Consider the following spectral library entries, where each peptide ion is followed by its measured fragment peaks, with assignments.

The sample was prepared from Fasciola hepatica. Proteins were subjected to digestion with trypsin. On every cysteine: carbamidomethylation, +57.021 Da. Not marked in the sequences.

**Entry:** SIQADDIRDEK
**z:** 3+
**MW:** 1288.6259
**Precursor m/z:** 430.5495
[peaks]
1089.532 Th / 100 "y_9"
1289.638 Th / 96 "p"
545.253 Th / 88 "y_9^2"
1072.491 Th / 55 "y_9-NH3"
173.132 Th / 43
173.123 Th / 38
860.488 Th / 37
536.245 Th / 33
481.223 Th / 25
201.124 Th / 19 "b_2"
890.416 Th / 18 "y_7"
536.269 Th / 18
797.349 Th / 18
330.687 Th / 16 "y_5^2"
660.384 Th / 16
258.142 Th / 16 "y_2-H2O"
276.158 Th / 16 "y_2"
814.380 Th / 16
961.477 Th / 16
657.352 Th / 12
445.714 Th / 12 "y_7^2"
686.305 Th / 12
413.129 Th / 11
601.316 Th / 11
174.133 Th / 9
489.276 Th / 9
129.099 Th / 9
320.913 Th / 9
861.205 Th / 8
412.839 Th / 8
511.272 Th / 8
376.839 Th / 8
318.920 Th / 7
155.078 Th / 7
551.779 Th / 6
507.766 Th / 6
532.272 Th / 6
631.282 Th / 6
147.114 Th / 6 "y_1"
585.364 Th / 6
816.367 Th / 6
961.443 Th / 5 "y_8"
661.378 Th / 4
943.425 Th / 4
726.313 Th / 4
775.402 Th / 4 "y_6"
926.381 Th / 4
Probability correct: 99%

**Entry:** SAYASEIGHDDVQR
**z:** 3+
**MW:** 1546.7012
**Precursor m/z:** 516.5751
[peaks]
1389.642 Th / 100 "y_12"
1226.579 Th / 65 "y_11"
578.276 Th / 34 "y_10^2"
1031.514 Th / 25
826.390 Th / 23 "y_7"
131.082 Th / 20 "a_2"
1390.612 Th / 20
1031.570 Th / 20
322.137 Th / 19 "b_3"
2063.229 Th / 19
159.077 Th / 17 "b_2"
463.886 Th / 17 "y_12^3"
136.076 Th / 13 "imm(Y)"
632.283 Th / 11
826.354 Th / 11
939.459 Th / 9
674.359 Th / 9
695.843 Th / 9
207.107 Th / 8
769.349 Th / 8 "y_6"
578.759 Th / 8
632.314 Th / 7
1460.679 Th / 6 "y_13"
235.114 Th / 6
939.464 Th / 6 "y_8"
1030.377 Th / 5
322.155 Th / 5
402.262 Th / 5
818.450 Th / 5
413.685 Th / 5
175.115 Th / 5
402.230 Th / 5
534.753 Th / 5 "y_9^2"
869.412 Th / 4
483.247 Th / 4
129.103 Th / 4
277.119 Th / 4
464.209 Th / 4
1155.538 Th / 4 "y_10"
227.129 Th / 3
270.110 Th / 3
451.190 Th / 3
940.446 Th / 3
217.081 Th / 3 "int SE"
304.134 Th / 3 "b_3-H2O"
497.171 Th / 3
942.196 Th / 3
1216.562 Th / 3
773.405 Th / 3
201.086 Th / 3
825.332 Th / 2
1156.565 Th / 2
933.445 Th / 2
912.445 Th / 2
936.455 Th / 2
1052.489 Th / 2
1070.408 Th / 2
Probability correct: 99%

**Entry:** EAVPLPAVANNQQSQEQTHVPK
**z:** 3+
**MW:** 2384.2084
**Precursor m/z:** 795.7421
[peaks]
938.465 Th / 100 "y_17^2"
1043.528 Th / 81 "y_19^2"
1875.925 Th / 53 "y_17"
938.987 Th / 35
1044.056 Th / 33
201.086 Th / 28 "b_2"
300.153 Th / 20 "b_3"
938.434 Th / 17
696.020 Th / 17 "y_19^3"
1043.498 Th / 16
183.149 Th / 14
1043.570 Th / 13
1608.757 Th / 12 "y_14"
244.160 Th / 10
1053.551 Th / 10 "y_9"
921.955 Th / 8
339.198 Th / 7 "int PAVA"
1537.722 Th / 7 "y_13"
379.192 Th / 7 "b_4-H2O"
254.150 Th / 7
1632.740 Th / 7
696.378 Th / 6
183.079 Th / 6 "b_2-H2O"
464.287 Th / 6
201.095 Th / 6
211.140 Th / 6
173.092 Th / 6 "a_2"
929.945 Th / 6 "y_17-NH3^2"
767.358 Th / 6
995.522 Th / 6
379.230 Th / 6 "int PLPA"
1294.573 Th / 5
478.296 Th / 5
510.304 Th / 5
268.167 Th / 5 "int AVP"
492.277 Th / 5 "b_5-H2O"
729.056 Th / 5
1053.513 Th / 5
816.894 Th / 5
1608.796 Th / 5
343.234 Th / 5 "y_3"
994.987 Th / 5
1035.528 Th / 5 "y_9-H2O"
581.341 Th / 5 "y_5"
929.971 Th / 4
282.139 Th / 4 "b_3-H2O"
397.206 Th / 4 "b_4"
411.228 Th / 4
838.439 Th / 4 "y_7"
1309.665 Th / 4 "y_11"
1093.058 Th / 4 "y_20^2"
1534.679 Th / 4
1632.800 Th / 4
595.280 Th / 4
1505.724 Th / 4
810.370 Th / 3
1181.603 Th / 3 "y_10"
169.097 Th / 3 "int PA"
696.055 Th / 3
854.915 Th / 3
1035.013 Th / 3 "y_19-NH3^2"
805.402 Th / 3
854.398 Th / 3
854.433 Th / 3 "y_15^2"
Probability correct: 99%

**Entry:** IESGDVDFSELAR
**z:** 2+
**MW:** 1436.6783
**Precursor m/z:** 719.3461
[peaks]
1195.542 Th / 100 "y_11"
1437.659 Th / 83
243.136 Th / 67 "b_2"
837.418 Th / 64 "y_7"
1195.580 Th / 62
722.390 Th / 52 "y_6"
1437.725 Th / 45
1195.500 Th / 29
1051.522 Th / 27 "y_9"
1108.520 Th / 26 "y_10"
575.316 Th / 26 "y_5"
1195.620 Th / 22
215.138 Th / 22 "a_2"
716.320 Th / 22 "b_7"
1193.586 Th / 22
598.287 Th / 20 "y_11^2"
779.375 Th / 19
1324.629 Th / 19 "y_12"
881.385 Th / 19
936.519 Th / 19
1324.561 Th / 17
1419.692 Th / 16
335.194 Th / 16
991.519 Th / 15
260.089 Th / 13 "int SGD"
330.178 Th / 13
1081.442 Th / 13
517.247 Th / 11 "y_9-H2O^2"
1076.520 Th / 11
701.303 Th / 11
936.459 Th / 10
820.348 Th / 10
892.457 Th / 10
822.882 Th / 7
710.845 Th / 5 "p-NH3^2"
Probability correct: 99%